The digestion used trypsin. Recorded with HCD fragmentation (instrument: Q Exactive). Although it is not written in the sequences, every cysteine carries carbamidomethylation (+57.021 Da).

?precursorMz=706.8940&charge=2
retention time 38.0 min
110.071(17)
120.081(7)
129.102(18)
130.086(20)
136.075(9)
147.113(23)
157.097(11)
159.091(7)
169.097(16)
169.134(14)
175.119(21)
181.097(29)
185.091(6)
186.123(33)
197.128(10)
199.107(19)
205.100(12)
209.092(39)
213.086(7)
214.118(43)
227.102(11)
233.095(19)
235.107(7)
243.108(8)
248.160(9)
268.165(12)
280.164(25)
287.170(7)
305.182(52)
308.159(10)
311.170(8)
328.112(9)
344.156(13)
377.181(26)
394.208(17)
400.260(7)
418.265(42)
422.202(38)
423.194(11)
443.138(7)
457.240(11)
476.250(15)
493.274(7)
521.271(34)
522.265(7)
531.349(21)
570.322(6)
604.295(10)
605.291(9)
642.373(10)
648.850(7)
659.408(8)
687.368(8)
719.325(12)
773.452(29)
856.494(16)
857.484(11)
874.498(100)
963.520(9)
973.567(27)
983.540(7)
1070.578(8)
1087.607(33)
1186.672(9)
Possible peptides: {"EPVNVTNQLLGTK": 0.90}
Formula: C61H105N17O21
Theoretical neutral mass: 1411.7671 Da
Precursor error: +4.5 ppm
Matched intensity: 65%
Bond coverage: 12 of 12
Precursor neutral mass: 1411.773 Da
Peak annotations:
110.071(17) unknown
120.081(7) unknown
129.102(18) y1-H2O
130.086(20) y1-NH3
136.075(9) unknown
147.113(23) y1
157.097(11) unknown
159.091(7) unknown
169.097(16) unknown
169.134(14) PV-CO internal
175.119(21) unknown
181.097(29) unknown
185.091(6) unknown
186.123(33) VN-CO internal
197.128(10) PV internal
199.107(19) a2
205.100(12) unknown
209.092(39) b2-H2O
213.086(7) unknown
214.118(43) VN internal
227.102(11) b2
233.095(19) unknown
235.107(7) unknown
243.108(8) NQ internal
248.160(9) y2
268.165(12) unknown
280.164(25) unknown
287.170(7) y3-H2O
305.182(52) y3
308.159(10) b3-H2O
311.170(8) PVN internal
328.112(9) unknown
344.156(13) TNQ internal
377.181(26) unknown
394.208(17) unknown
400.260(7) unknown
418.265(42) y4
422.202(38) b4-H2O
423.194(11) unknown
443.138(7) unknown
457.240(11) TNQL internal
476.250(15) unknown
493.274(7) unknown
521.271(34) b5-H2O
522.265(7) unknown
531.349(21) y5
570.322(6) unknown
604.295(10) unknown
605.291(9) unknown
642.373(10) y12²⁺
648.850(7) unknown
659.408(8) y6
687.368(8) unknown
719.325(12) unknown
773.452(29) y7
856.494(16) y8-H2O
857.484(11) unknown
874.498(100) y8
963.520(9) unknown
973.567(27) y9
983.540(7) unknown
1070.578(8) y10-NH3
1087.607(33) y10
1186.672(9) y11